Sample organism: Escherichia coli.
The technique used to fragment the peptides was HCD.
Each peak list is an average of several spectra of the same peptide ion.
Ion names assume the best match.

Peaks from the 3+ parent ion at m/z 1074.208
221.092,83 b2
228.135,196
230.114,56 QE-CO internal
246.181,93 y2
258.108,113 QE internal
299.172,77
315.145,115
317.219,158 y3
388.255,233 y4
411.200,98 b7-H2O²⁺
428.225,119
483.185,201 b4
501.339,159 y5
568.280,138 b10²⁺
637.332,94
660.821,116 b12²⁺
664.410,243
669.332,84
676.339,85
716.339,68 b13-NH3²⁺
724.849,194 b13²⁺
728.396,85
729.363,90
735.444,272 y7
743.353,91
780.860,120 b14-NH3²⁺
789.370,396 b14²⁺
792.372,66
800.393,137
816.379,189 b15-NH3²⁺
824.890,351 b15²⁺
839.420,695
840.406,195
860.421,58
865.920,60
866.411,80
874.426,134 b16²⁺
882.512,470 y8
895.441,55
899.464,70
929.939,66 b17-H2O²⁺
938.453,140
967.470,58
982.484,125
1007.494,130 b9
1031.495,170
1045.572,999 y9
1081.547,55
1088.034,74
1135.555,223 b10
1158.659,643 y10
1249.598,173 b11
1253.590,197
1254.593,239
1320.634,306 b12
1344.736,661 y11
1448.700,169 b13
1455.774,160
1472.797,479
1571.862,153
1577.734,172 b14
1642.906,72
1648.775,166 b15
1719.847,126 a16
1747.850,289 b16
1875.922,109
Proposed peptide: YGFDISRPAQNAQEAVQ[Deamidated]WLYFAYLAAVK
Certainty: 0.70
Close rivals: YGFDISRPAQNAQEAVQ[Deamidated]WIYFAYLAAVK 0.30